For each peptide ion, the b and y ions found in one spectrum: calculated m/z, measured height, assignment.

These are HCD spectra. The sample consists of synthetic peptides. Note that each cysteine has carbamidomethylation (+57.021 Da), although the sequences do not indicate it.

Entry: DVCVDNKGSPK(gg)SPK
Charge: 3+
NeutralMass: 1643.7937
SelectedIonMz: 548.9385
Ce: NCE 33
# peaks
715.856 100% "y12(2+)"
814.442 31% "y7"
635.841 30% "y11(2+)"
586.307 27% "y10(2+)"
670.388 26% "y5"
215.103 17% "b2"
244.166 17% "y2"
528.793 16% "y9(2+)"
375.133 15% "b3"
331.198 11% "y3"
335.698 10% "y5(2+)"
757.420 7% "y6"
1171.607 5% "y10"
471.772 4% "y8(2+)"
942.537 4% "y8"
1056.580 3% "y9"
147.113 2% "y1"
573.336 2% "y4"
888.388 1% "b8"
975.420 1% "b9"
//

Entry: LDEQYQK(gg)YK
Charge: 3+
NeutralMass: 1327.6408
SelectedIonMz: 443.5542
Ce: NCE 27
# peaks
552.314 100% "y3"
310.176 54% "y2"
843.436 47% "y5"
486.219 38% "b4"
680.373 38% "y4"
229.118 37% "b2"
608.286 28% "y8(2+)"
147.113 23% "y1"
358.161 17% "b3"
649.283 16% "b5"
971.495 11% "y6"
422.222 7% "y5(2+)"
340.690 3% "y4(2+)"
777.341 3% "b6"
276.661 2% "y3(2+)"
//

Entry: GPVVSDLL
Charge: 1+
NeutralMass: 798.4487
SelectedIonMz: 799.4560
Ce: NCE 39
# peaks
254.150 100% "b3"
155.081 49% "b2"
353.218 22% "b4"
440.250 10% "b5"
555.277 9% "b6"
245.186 7% "y2"
668.361 6% "b7"
546.313 3% "y5"
//

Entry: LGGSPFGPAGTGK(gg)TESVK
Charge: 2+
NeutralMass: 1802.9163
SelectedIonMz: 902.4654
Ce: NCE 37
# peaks
1188.622 100% "y11"
1245.643 98% "y12"
1020.532 97% "y9"
862.463 68% "y7"
563.304 49% "y5"
1091.569 47% "y10"
963.511 45% "y8"
147.113 41% "y1"
594.815 41% "y11(2+)"
171.113 40% "b2"
228.134 40% "b3"
333.213 34% "y3"
315.166 27% "b4"
462.256 27% "y4"
1392.712 24% "y13"
805.441 22% "y6"
623.325 18% "y12(2+)"
745.386 17% "y14(2+)"
246.181 15% "y2"
559.287 12% "b6"
784.399 10% "b9"
1489.765 10% "y14"
412.219 9% "b5"
616.309 8% "b7"
//

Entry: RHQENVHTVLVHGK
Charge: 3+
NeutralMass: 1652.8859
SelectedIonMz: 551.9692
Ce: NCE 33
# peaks
552.320 100% "y10(2+)"
204.134 28% "y2"
764.380 28% "b6"
607.823 24% "b10(2+)"
551.268 23% "b4"
753.462 23% "y7"
147.113 20% "y1"
341.193 18% "y3"
451.223 17% "b7(2+)"
501.747 15% "b8(2+)"
333.159 14% "b5(2+)"
652.414 14% "y6"
657.357 11% "b11(2+)"
445.764 9% "y8(2+)"
665.311 9% "b5"
890.521 9% "y8"
553.346 7% "y5"
1313.707 5% "b11"
382.694 4% "b6(2+)"
440.262 4% "y4"
725.887 4% "b12(2+)"
//

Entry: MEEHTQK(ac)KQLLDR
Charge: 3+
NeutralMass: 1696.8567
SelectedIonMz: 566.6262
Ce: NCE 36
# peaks
644.373 100% "y5"
175.119 86% "y1"
516.314 78% "y4"
403.230 46% "y3"
654.873 41% "y10(2+)"
772.468 39% "y6"
783.915 35% "y12(2+)"
261.090 28% "b2"
1171.679 27% "y9"
719.394 25% "y11(2+)"
942.573 24% "y7"
1070.632 24% "y8"
926.404 21% "b7"
586.343 18% "y9(2+)"
290.146 8% "y2"
471.790 8% "y7(2+)"
628.240 8% "b5"
756.298 8% "b6"
527.192 6% "b4"
591.782 6% "b9(2+)"
648.324 5% "b10(2+)"
386.737 3% "y6(2+)"
//